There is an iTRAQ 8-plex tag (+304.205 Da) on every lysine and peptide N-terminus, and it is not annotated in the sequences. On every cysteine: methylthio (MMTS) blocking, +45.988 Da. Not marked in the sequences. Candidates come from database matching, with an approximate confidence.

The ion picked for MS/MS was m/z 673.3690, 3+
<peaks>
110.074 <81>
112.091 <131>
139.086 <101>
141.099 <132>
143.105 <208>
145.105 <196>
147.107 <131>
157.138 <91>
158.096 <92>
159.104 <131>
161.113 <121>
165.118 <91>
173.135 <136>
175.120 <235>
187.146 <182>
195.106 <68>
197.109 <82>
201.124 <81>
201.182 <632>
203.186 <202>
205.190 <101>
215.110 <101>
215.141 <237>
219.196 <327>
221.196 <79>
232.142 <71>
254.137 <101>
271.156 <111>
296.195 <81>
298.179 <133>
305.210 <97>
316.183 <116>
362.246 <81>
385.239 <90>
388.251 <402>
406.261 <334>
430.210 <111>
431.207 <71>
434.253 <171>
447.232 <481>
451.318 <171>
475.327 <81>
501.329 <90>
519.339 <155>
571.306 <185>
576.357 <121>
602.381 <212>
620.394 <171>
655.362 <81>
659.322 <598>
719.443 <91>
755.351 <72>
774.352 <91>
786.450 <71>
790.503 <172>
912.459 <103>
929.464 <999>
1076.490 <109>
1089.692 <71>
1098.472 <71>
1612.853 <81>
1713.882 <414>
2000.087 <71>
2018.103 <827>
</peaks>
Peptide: TITVALADGGRPDNTGR
Assignment confidence: firm
Could also be: none close
Modified residues: only the fixed ones
Elemental formula: C77[13C]7H144N27[15N]O29
Matched intensity: 42%
Bonds covered: 9 of 16
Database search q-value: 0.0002
Source protein: Alanine--tRNA ligase, cytoplasmic (AARS1, P49588)
Location: 304-320
Organism: Homo sapiens
Marked peaks:
ion	m/z
y1	175.12
y2	232.14
y4	447.23
y6	659.32
y9	929.46
y16	1612.85
b1	406.26
b2	519.34
b3	620.39
b5	790.50
b13^2	786.45
y1-NH3	158.10
y2-NH3	215.11
y4-NH3	430.21
b2-H2O	501.33
b3-H2O	602.38
precursor	2018.10

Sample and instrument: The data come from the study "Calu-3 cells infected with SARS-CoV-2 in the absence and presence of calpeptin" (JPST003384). The sample originates from Homo sapiens. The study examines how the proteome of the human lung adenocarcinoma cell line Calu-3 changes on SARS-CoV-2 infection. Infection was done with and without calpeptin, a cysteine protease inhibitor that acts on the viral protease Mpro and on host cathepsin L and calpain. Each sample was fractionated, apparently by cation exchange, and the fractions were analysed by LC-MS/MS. The sample: strain: Calu-3; material: cells. The digest was prepared with trypsin. Data acquired on TripleTOF 5600.